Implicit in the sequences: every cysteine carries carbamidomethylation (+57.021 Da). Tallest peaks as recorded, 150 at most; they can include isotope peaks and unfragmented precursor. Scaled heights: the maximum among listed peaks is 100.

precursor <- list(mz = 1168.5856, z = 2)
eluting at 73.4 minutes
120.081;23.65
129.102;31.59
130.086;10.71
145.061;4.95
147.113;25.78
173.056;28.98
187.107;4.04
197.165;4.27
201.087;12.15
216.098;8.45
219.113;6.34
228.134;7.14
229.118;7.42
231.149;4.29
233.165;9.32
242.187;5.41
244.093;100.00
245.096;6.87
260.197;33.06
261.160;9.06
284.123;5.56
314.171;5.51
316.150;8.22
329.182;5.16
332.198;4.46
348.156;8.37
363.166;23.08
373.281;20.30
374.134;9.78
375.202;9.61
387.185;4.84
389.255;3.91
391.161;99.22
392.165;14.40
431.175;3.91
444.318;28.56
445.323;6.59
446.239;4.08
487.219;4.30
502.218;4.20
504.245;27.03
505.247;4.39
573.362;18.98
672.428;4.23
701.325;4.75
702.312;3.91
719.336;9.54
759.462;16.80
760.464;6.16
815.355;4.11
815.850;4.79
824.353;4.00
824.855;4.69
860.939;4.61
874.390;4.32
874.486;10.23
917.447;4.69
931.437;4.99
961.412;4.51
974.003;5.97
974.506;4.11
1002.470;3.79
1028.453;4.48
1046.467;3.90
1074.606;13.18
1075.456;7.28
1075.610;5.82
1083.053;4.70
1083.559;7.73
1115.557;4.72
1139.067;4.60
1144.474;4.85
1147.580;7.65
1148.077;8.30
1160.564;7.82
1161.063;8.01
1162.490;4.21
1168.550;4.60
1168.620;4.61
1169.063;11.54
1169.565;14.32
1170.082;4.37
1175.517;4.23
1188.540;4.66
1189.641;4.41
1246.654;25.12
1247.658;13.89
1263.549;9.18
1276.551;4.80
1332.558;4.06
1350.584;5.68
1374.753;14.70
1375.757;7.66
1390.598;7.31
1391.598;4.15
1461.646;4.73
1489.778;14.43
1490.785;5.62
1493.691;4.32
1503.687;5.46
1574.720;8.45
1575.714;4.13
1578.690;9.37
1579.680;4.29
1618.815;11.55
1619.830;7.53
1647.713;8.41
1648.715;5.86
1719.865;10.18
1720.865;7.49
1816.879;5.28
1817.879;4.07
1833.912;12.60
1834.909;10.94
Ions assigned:
imm. F: 120.081
y1-H2O: 129.102
y1-NH3: 130.086
y1: 147.113
y2-H2O: 242.187
y2: 260.197
internal EAL: 314.171
internal DSL: 316.150
internal LNT: 329.182
internal AFL: 332.198
y3: 373.281
internal FLN: 375.202
internal SVEA: 387.185
internal DSLD: 431.175
y4: 444.318
y4 iso1: 445.323
internal AFLN: 446.239
y5: 573.362
y6: 672.428
y7: 759.462
y7 iso1: 760.464
b15-NH3^2: 824.353
b15-NH3^2 iso1: 824.855
y8: 874.486
y18^2: 974.003
y18^2 iso1: 974.506
y10: 1074.606
y10 iso1: 1075.610
y20^2: 1083.053
y20^2 iso1: 1083.559
y11: 1189.641
y12: 1246.654
y12 iso1: 1247.658
b12-NH3: 1332.558
y13: 1374.753
y13 iso1: 1375.757
y14: 1489.778
y14 iso1: 1490.785
y15: 1618.815
y15 iso1: 1619.830
b15-NH3: 1647.713
b15-NH3 iso1: 1648.715
y16: 1719.865
y16 iso1: 1720.865
y17-NH3: 1816.879
y17-NH3 iso1: 1817.879
y17: 1833.912
y17 iso1: 1834.909
Likeliest peptide: [Acetyl]-EAFLNTEDKGDSLDSVEALIK
Certainty: confident, 99%
Elemental formula: C101H162N24O39
Mass error: +5.8 ppm
Bond coverage: 18 of 20
Measured neutral mass: 2335.157 Da
Order not shown by the fragments: A2-F3, S12-L13

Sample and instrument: This one is from Homo sapiens. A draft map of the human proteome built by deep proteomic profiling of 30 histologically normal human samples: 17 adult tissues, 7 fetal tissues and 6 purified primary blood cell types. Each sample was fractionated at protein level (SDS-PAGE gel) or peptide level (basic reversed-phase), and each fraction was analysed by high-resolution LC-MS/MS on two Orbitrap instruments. Recorded for this sample: clinical group: histologically normal; time: adult; material: natural killer cells; extract: basic reversed-phase peptide fractionation; method: basic reversed-phase fractionation, LTQ Orbitrap Elite; fraction: 14. Digested with trypsin. Method used for fragmentation: HCD.